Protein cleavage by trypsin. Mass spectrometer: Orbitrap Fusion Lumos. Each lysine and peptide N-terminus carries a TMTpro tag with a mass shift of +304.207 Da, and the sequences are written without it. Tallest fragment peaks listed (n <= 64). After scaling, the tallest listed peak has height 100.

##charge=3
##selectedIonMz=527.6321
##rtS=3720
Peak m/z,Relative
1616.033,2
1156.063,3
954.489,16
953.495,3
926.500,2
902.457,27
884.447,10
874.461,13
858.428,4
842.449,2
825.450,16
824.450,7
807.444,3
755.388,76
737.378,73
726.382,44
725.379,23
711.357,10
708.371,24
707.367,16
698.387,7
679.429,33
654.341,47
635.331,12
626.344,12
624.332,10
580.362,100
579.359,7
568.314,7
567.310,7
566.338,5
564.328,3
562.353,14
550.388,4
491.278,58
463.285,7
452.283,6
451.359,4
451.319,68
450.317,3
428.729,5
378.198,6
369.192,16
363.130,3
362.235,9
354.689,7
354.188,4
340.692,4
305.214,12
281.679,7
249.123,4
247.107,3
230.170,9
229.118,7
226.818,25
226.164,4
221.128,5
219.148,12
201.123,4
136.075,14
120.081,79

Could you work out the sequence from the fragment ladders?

Taking the precursor at m/z 527.6321 with its charge of 3+, we get a neutral mass of 1579.874 Da.

y ions read from the C-terminal end; the starting point is water plus a proton (19.018):
y1 451.319: +432.301 = K(+304.21)
y2 580.362: +129.043 = E
y3 679.429: +99.067 = V
Between the last y ion and the whole peptide (MH+): 901.45 = a gap of unknown composition

b ions, from the N-terminus, starting at a proton (1.007):
b1 362.235: +361.228 = G with the terminal +304.21
b2 491.278: +129.043 = E
b3 654.341: +163.063 = Y
b4 755.388: +101.047 = T
b5 902.457: +147.069 = F
From the last b ion to the whole peptide (MH+ - H2O): 660.41 = a gap of unknown composition

Peptide match GEYTFVEK; calc. mass 1579.874 Da.

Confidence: near certain, 99%
Peak identities: 120.081: Imm-F, 136.075: Imm-Y, 201.123: internal-VE-CO, 221.128: internal-TF-CO, 226.164: y1^2, 229.118: internal-VE, 249.123: internal-TF, 281.679: y2-H2O^2, 305.214: whole tag, 362.235: b1, 451.319: y1, 463.285: a2, 491.278: b2, 562.353: y2-H2O, 580.362: y2, 626.344: a3, 654.341: b3, 679.429: y3, 737.378: b4-H2O, 755.388: b4, 874.461: a5, 884.447: b5-H2O, 902.457: b5